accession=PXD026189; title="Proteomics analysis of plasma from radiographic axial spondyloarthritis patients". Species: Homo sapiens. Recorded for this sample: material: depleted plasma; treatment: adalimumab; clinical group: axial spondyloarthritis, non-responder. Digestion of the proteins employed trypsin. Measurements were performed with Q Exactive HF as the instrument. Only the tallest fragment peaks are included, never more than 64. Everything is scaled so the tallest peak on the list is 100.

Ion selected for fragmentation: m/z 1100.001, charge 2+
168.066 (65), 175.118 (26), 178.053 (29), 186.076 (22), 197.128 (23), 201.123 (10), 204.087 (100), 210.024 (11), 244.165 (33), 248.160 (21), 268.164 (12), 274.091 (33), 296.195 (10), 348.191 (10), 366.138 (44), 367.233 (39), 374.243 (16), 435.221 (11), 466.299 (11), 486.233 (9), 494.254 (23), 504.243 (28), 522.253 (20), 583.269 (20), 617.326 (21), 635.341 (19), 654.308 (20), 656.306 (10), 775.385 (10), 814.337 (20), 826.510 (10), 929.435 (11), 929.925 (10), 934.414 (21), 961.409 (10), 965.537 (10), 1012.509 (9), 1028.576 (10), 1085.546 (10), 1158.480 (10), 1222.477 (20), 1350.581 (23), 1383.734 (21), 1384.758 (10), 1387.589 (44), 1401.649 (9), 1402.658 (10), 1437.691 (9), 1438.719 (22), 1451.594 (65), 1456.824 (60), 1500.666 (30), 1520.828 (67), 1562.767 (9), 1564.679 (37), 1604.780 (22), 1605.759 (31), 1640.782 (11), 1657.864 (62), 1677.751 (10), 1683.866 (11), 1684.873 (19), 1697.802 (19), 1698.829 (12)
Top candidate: LSSSFIITQNM[+15.9949]FC[+57.0215]AGYDTK, probability 0.90
PTMs: oxidation on M11 and carbamidomethylation on C13
Formula: C96H147N23O32S2
Share of listed intensity explained: 30%
Residues whose order the peaks leave open: L1-S2, S3-F5, T8-Q9, N10-M11, G15-D17, T18-K19
Fragment assignments:
201.12	b2
248.16	y2
348.19	int. SFI
374.24	int. FII
435.22	int. SSFI
504.24	b5-H2O
522.25	b5
583.27	y5
617.33	b6-H2O
635.34	b6
654.31	y6
814.34	y7
961.41	y8
1158.48	y10-CH4SO
1222.48	y10
1387.59	y12-CH4SO
1451.59	y12
1500.67	y13-CH4SO
1564.68	y13
1677.75	y14